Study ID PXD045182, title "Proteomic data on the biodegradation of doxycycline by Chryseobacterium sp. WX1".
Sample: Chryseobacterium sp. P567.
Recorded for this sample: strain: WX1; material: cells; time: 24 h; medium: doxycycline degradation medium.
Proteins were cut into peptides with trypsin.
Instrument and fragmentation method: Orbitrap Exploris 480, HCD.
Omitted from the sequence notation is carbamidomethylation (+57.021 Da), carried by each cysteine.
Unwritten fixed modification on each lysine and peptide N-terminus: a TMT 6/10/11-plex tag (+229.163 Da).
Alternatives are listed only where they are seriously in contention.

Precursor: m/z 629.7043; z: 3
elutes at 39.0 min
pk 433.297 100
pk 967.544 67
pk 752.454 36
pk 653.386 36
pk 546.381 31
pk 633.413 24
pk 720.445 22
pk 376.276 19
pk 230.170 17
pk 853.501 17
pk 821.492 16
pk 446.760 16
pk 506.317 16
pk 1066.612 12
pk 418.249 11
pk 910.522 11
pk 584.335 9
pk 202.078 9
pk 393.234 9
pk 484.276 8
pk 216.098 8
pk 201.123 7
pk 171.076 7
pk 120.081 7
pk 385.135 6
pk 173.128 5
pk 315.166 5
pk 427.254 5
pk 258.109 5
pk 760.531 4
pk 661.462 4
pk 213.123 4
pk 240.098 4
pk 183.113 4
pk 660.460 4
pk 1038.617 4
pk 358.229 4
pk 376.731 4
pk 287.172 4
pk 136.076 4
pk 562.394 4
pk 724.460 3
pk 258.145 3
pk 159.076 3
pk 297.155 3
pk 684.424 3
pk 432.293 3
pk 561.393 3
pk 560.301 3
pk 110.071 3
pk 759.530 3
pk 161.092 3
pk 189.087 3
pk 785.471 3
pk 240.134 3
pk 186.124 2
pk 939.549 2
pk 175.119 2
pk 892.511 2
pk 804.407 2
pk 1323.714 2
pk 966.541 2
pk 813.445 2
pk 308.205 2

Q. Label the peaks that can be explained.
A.
* 376.276 = y1 +K
* 433.297 = y2 +G
* 546.381 = y3 +L
* 633.413 = y4 +S
* 720.445 = y5 +S
* 821.492 = y6 +T
* 393.234 = b1 +Y
* 506.317 = b2 +I
* 653.386 = b3 +F
* 752.454 = b4 +V
* 853.501 = b5 +T
* 910.522 = b6 +G
* 967.544 = b7 +G
* 1066.612 = b8 +V
* 308.205 = y4-H2O++
* 892.511 = b6-H2O
* 1323.714 = b11-H2O
* 724.460 = a4
* 939.549 = a7
* 1038.617 = a8
* 159.076 = int. TG
* 161.092 = int. TS-CO
* 171.076 = int. TS-H2O
* 173.128 = int. VT-CO
* 183.113 = int. VT-H2O
* 189.087 = int. TS
* 201.123 = int. VT
* 216.098 = int. TGG
* 240.134 = int. VTG-H2O
* 258.145 = int. VTG
* 315.166 = int. VTGG
* 120.081 = immonium F
* 136.076 = immonium Y
* 230.170 = tag ion

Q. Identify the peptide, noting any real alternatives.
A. YIFVTGGVTSSLGK
P(correct): 99%

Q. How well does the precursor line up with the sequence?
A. That is an error of -0.4 ppm, since the calculated m/z is 629.7046.

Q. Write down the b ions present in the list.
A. b1, b2, b3, b4, b5, b6, b7 and b8.

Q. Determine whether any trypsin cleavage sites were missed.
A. None.